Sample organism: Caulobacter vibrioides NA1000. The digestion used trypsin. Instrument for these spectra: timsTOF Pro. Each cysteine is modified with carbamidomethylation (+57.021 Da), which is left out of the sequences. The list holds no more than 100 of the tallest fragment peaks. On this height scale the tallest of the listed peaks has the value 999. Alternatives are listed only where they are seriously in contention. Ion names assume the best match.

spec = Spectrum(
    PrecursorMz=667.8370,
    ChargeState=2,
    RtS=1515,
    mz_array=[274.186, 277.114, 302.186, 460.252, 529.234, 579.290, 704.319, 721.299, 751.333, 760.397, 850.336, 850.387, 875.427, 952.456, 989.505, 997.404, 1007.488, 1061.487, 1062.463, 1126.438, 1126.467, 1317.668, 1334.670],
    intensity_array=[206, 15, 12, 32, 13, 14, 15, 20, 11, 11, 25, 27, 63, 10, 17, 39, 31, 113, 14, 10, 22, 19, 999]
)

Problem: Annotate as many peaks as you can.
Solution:
1334.670  parent
274.186  y_2
1061.487  b_9
875.427  b_7
460.252  y_4
1007.488  y_8
704.319  y_6
760.397  b_6

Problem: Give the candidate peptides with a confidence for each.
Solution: LVDRFEDADVR - near certain

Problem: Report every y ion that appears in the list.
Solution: y2, y4, y6 and y8.